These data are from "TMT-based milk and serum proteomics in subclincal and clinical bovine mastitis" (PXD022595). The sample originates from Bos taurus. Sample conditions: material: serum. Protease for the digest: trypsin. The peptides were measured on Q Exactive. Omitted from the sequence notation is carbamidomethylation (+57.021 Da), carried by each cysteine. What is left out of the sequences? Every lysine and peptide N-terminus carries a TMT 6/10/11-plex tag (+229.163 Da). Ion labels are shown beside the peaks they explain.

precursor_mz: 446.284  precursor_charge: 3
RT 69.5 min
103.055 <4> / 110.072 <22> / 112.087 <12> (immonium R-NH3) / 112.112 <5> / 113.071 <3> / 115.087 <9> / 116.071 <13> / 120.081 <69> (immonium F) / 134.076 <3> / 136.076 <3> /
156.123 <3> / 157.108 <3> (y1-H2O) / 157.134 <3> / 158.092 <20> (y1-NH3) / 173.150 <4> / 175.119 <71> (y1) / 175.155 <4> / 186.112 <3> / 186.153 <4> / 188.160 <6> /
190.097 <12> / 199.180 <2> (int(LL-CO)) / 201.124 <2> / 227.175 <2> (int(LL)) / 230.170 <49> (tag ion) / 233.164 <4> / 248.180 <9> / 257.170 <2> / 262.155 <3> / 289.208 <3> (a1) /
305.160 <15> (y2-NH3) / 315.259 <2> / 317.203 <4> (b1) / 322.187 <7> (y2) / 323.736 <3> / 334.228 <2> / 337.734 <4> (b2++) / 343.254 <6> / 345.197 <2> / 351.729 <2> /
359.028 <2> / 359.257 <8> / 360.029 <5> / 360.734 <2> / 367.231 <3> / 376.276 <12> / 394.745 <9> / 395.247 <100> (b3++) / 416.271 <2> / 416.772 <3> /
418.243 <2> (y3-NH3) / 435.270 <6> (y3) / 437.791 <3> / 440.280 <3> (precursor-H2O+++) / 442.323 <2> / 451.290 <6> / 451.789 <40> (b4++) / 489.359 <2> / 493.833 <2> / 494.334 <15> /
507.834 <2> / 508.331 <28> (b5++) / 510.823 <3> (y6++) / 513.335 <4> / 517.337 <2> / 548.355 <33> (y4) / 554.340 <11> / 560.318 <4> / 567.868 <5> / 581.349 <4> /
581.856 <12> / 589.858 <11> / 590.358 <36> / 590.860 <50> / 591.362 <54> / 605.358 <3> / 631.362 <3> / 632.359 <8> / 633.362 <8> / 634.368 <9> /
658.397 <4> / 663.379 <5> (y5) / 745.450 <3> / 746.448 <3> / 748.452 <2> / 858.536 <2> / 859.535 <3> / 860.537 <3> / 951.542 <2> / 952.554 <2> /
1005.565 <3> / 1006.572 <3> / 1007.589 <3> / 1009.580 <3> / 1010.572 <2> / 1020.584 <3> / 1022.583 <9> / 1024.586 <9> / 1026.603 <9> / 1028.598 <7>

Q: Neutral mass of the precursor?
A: M = (m/z − 1.00728) × 3 = 1335.830 Da.

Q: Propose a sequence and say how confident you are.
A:
1) SKDLLFR [confident, 99%]

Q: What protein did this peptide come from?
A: Serotransferrin (TF, Q29443), residues 652 to 658.

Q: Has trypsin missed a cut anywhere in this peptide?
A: Yes: after K2 (1 in all).

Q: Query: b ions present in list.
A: b1, b2, b3, b4 and b5.